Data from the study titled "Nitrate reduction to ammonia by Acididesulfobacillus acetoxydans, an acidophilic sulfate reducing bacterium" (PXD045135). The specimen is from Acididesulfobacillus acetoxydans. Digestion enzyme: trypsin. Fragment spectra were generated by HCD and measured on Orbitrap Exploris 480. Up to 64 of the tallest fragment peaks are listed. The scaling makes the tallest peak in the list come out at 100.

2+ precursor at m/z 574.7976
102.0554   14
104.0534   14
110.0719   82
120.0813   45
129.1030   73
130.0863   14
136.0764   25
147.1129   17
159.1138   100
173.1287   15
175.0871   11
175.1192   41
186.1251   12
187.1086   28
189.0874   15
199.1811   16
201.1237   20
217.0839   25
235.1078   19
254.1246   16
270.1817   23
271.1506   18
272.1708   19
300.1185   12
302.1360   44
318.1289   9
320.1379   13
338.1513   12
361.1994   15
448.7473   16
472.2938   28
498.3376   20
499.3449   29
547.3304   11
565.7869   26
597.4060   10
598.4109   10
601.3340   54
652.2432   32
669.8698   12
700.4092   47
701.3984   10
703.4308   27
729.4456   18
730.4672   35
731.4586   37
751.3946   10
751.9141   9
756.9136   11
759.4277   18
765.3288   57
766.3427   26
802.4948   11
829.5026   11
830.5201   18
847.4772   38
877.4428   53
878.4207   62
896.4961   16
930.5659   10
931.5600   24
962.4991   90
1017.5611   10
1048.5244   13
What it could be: {"SVDFVESIPR": "90%"}
Formula: C51H81N13O17; Error: -5.8 ppm; Bonds covered: 7 of 9; From protein: AMP-dependent synthetase/ligase (DEACI_1867, A0A8S0WNC1); Protein positions: 496-505; Organism: Acididesulfobacillus acetoxydans; Precursor neutral mass: 1147.581 Da; Residues the ladder does not order: S1-V2, S7-I8
Fragment ions: {"175.1192": "y(1)", "272.1708": "y(2)", "472.2938": "y(4)", "601.3340": "y(5)", "700.4092": "y(6)", "847.4772": "y(7)", "962.4991": "y(8)", "187.1086": "b(2)", "302.1360": "b(3)", "877.4428": "b(8)", "159.1138": "a(2)", "565.7869": "precursor-H2O(2+)", "102.0554": "Imm-E", "120.0813": "Imm-F"}